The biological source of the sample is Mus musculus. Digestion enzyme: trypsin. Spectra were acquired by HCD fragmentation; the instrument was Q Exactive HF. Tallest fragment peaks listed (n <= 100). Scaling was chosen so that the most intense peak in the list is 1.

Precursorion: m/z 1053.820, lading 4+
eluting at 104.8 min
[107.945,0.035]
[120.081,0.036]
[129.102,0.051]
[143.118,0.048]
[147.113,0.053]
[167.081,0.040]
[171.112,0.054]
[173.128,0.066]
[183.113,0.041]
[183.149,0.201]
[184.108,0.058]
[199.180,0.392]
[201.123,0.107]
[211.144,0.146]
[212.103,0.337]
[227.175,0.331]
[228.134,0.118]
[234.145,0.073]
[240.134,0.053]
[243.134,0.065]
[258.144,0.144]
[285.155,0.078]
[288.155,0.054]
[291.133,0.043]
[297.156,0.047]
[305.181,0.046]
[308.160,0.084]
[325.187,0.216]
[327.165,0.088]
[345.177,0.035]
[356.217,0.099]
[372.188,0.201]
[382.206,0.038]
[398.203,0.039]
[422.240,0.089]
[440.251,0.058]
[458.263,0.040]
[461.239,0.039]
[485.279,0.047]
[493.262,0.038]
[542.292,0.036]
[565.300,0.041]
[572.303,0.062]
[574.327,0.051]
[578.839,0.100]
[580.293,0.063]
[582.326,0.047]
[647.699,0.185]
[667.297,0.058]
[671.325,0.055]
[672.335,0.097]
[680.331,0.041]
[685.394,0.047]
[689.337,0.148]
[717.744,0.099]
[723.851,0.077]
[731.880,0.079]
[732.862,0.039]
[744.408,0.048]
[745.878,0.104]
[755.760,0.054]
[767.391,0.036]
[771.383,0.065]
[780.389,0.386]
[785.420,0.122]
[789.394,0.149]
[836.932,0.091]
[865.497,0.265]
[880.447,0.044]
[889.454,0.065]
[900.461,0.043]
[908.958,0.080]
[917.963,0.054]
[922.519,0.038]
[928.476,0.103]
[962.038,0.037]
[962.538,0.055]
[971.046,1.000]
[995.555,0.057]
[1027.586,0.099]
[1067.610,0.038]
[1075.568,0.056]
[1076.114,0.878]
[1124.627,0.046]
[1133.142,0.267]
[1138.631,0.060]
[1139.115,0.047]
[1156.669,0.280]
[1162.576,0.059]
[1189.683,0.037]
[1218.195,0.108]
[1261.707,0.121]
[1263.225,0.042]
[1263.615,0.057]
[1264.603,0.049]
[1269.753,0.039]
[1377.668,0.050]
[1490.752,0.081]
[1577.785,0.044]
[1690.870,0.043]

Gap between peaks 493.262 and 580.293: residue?
Observed 87.031, residue mass 87.032, matched to serine (S).

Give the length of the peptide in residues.
It has 40 residues.

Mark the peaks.
y1 +K	147.113
y2 +S	234.145
y3 +A	305.181
y5 +ST	493.262
y6 +S	580.293
y11	1156.669
y11^2	578.839
y12 +L	1269.753
y16^2	865.497
y17^2 +N	922.519
y18^2 +P	971.046
y18^3	647.699
y19^2 +L	1027.586
y19^3	685.394
y20^2 +P	1076.114
y20^3	717.744
y21^2 +N	1133.142
y21^3	755.760
y22^2 +L	1189.683
y23^2 +G	1218.195
y24^2 +S	1261.707
b2 +LL	227.175
b3 +E	356.217
b6 +GEE	671.325
b8 +TR	928.476
b10 +FS	1162.576
b11 +T	1263.615
b13 +GG	1377.668
b13^2	689.337
b14 +L	1490.752
b14^2	745.878
b15 +S	1577.785
b15^2	789.394
b16 +I	1690.870
b17^2 +S	889.454
b18^2 +G	917.963
y1-H2O	129.102
y3-NH3	288.155
y18-H2O^2	962.038
y18-NH3^2	962.538
y20-NH3^2	1067.610
y21-NH3^2	1124.627
b13-H2O^2	680.331
b15-H2O^2	780.389
b16-H2O^2	836.932
b17-H2O^2	880.447
b18-H2O^2	908.958
a2	199.180
int GL-CO	143.118
int GL	171.112
int LS-CO	173.128
int LS-H2O	183.113
int PL-CO	183.149
int NP-CO	184.108
int LS	201.123
int PL	211.144
int NP	212.103
int LN	228.134
int GLS-H2O	240.134
int LE	243.134
int GLS	258.144
int GLN	285.155
int LNP	325.187
int SISG	345.177
int SGLN	372.188
int GLNP	382.206
int NPLP	422.240
int PSYL	461.239
int PSYLL	574.327
int PNPSYL	672.335
immonium F	120.081

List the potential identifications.
LLEGEETRFSTGGLSISGLNPLPNPSYLLPPRILSSTASK (0.99)

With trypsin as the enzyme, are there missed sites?
Missed after R8 and R32; count 2.

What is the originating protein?
Alpha-internexin (Ina, P46660), residues 399 to 438.

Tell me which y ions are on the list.
y1, y2, y3, y5, y6, y11, y12, y16, y17, y18, y19, y20, y21, y22, y23 and y24.